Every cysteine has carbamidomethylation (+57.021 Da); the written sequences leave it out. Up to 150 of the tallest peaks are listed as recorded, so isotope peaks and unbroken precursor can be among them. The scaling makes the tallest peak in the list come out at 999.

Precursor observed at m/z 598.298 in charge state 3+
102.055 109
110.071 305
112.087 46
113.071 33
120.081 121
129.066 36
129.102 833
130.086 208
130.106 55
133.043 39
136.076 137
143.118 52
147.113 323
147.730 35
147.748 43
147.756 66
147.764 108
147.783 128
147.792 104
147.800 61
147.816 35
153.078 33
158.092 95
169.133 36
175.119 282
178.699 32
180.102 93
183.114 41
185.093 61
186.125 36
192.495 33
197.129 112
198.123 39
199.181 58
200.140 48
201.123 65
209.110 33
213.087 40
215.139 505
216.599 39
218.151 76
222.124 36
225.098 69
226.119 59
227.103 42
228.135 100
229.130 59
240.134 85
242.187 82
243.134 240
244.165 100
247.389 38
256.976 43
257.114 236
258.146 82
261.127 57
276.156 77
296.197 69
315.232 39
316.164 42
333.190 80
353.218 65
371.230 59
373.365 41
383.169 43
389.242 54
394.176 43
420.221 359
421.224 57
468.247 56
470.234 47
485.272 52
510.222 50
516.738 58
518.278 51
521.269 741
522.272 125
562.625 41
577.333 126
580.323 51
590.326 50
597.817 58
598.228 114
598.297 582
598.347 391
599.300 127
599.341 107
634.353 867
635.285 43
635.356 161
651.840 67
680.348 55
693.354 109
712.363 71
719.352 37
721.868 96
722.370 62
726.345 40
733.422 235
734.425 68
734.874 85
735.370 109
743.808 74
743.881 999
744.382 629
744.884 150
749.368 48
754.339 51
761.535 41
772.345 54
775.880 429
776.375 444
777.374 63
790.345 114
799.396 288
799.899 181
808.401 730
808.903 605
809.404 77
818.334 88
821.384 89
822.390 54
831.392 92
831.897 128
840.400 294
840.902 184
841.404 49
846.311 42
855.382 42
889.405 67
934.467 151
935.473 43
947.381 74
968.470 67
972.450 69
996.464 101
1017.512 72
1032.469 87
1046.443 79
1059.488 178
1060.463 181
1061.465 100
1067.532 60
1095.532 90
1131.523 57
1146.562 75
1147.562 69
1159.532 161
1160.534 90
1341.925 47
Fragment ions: no ion series assigned
Best candidate: no confident match

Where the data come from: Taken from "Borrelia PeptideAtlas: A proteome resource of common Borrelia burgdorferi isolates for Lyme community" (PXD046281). The sample material stems from Borreliella burgdorferi. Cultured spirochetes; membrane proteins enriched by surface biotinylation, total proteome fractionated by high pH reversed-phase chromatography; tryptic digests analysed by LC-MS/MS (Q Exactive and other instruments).